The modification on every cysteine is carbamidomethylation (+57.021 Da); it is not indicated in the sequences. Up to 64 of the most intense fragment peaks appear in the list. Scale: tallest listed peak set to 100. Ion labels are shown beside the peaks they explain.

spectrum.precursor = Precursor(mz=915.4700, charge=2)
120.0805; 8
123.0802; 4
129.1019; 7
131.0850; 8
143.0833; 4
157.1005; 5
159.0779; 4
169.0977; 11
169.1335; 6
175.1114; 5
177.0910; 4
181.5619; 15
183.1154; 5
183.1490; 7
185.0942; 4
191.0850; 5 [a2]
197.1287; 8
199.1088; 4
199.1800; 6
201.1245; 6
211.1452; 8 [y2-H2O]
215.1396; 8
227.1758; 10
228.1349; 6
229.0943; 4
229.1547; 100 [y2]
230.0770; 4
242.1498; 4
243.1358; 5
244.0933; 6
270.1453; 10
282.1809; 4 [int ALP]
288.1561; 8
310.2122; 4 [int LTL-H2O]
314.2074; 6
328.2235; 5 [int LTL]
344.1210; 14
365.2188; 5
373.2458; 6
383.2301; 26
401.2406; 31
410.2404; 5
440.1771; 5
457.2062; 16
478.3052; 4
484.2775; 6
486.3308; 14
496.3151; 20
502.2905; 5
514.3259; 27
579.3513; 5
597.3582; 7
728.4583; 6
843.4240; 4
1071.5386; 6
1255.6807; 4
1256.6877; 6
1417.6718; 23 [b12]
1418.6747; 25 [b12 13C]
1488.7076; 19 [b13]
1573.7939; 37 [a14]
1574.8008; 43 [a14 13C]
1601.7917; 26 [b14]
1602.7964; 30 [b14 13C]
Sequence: SMQDLTLIRDEDALPL
How sure: 90%
PTMs: none
Calculated mass: 1828.9241 Da
Precursor mass error: +0.8 ppm
Backbone bonds with an ion: 3 of 15
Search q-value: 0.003
Protein match: Receptor expression-enhancing protein 2 (REEP2, Q9BRK0)
Residues: 150-165
Observed mass: 1828.925 Da
Residues the ladder does not order: S1-D12, P15-L16

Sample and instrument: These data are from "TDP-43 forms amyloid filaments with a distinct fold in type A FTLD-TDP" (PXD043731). In terms of species, the sample is from Homo sapiens. The protease used was chymotrypsin. Which instrument and fragmentation? Orbitrap Eclipse and HCD.